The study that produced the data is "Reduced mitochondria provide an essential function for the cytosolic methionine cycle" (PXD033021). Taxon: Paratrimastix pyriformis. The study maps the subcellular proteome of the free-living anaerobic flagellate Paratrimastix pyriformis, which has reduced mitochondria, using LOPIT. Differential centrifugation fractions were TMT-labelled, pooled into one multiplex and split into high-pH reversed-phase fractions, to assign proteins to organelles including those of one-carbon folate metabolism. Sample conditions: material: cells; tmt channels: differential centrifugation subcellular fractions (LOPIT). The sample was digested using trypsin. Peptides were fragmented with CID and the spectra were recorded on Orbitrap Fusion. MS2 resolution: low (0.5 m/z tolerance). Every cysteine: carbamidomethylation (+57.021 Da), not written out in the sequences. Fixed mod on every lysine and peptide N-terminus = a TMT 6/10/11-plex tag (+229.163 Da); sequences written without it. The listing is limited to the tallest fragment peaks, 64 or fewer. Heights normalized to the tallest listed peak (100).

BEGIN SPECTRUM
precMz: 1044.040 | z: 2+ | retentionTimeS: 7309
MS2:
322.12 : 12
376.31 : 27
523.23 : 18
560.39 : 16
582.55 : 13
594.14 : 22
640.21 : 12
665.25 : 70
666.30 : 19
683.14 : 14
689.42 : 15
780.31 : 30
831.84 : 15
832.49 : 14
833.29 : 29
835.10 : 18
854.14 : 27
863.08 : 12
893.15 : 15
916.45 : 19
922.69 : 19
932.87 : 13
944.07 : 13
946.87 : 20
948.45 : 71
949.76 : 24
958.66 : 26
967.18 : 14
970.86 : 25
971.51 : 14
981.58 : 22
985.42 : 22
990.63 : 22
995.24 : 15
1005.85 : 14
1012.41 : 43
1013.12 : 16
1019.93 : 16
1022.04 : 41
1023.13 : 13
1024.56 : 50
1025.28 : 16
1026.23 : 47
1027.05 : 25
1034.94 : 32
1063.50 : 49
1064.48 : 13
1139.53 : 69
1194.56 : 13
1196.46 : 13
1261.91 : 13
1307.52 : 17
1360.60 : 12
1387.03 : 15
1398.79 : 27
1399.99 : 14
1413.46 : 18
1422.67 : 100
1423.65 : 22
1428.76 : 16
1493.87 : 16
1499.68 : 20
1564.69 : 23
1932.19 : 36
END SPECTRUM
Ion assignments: b12 at 1422.67, b8 at 948.45, y4 at 665.25, y8 at 1139.53, y7 at 1024.56, b9 at 1063.50, parent-H2O²⁺ at 1034.94, y5 at 780.31, b7 at 833.29, y11 at 1398.79, y1 at 376.31, b14 at 1564.69, b12 M+1 at 1423.65, y3 at 594.14, y12 at 1499.68, y4 M+1 at 666.30, y2 at 523.23, b11 at 1307.52, a4 at 560.39, b13 at 1493.87, b5 at 689.42, y11 M+1 at 1399.99, b10 at 1194.56, b9 M+1 at 1064.48
Leading candidate: TGSLTGSDDMLDAAFK - almost certain
Mods: only the fixed ones; Elemental formula: C84[13C]8H149N19[15N]2O31S; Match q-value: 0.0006; Protein's organism: Paratrimastix pyriformis; Residues whose order the peaks leave open: T1-L4, G6-S7